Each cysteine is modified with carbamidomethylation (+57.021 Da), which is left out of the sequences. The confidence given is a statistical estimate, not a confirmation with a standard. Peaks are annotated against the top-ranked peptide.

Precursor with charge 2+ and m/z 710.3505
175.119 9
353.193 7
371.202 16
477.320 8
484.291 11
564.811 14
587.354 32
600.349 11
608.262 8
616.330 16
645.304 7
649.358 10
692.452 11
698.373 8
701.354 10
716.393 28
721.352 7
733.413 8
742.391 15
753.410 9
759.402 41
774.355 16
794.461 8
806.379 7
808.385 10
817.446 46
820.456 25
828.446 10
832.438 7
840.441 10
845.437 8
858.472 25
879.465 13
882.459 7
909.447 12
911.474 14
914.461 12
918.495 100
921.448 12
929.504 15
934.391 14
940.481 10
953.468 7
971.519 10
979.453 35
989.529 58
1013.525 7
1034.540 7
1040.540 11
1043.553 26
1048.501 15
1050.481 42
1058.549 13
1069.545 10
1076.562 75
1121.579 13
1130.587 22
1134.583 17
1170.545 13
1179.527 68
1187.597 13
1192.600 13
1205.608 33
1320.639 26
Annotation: {"y1 +R": 175.119, "y5": 587.354, "y6 +E": 716.393, "y7 +T": 817.446, "y8 +T": 918.495, "y9 +A": 989.529, "y10 +S": 1076.562, "y11 +E": 1205.608, "y12 +D": 1320.639, "y9-H2O": 971.519, "y10-H2O": 1058.549, "y11-H2O": 1187.597, "prec-H2O²⁺": 701.354}
Interpretation: VDESATTEAVLER - near certain, 99%
Elemental formula: C58H98N16O25
Monoisotopic mass: 1418.6889 Da
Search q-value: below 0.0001
Protein: Nop14-like family protein (TGRH88_052260, A0A7J6JXJ0)
Position in protein: 1026-1038
Species: Toxoplasma gondii
Order not shown by the fragments: A9-E12
Likely co-fragmented peptide: IQEAGNSLCCLR, 2+, precursor 710.84. Ions: y5 721.352, y6 808.385, y8 979.453, y9 1050.481, y10 1179.527

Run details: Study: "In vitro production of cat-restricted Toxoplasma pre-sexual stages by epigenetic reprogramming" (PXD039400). Species listed for the study: Homo sapiens and Toxoplasma gondii RH. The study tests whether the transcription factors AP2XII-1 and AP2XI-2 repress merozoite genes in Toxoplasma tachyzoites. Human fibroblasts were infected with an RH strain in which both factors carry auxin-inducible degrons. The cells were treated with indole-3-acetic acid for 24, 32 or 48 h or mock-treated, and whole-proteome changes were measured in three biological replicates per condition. The sample: strain: RH AP2XII-1 mAID / AP2XI-2 mAID; material: infected human foreskin fibroblast cells; genotype: AP2XII-1 and AP2XI-2 conditional double knockdown (auxin-inducible degron); treatment: indole-3-acetic acid (AP2 depletion); time: 48 h; medium: DMEM with 10% fetal bovine serum. Protease for the digest: trypsin. For these measurements the instrument was Q Exactive HF.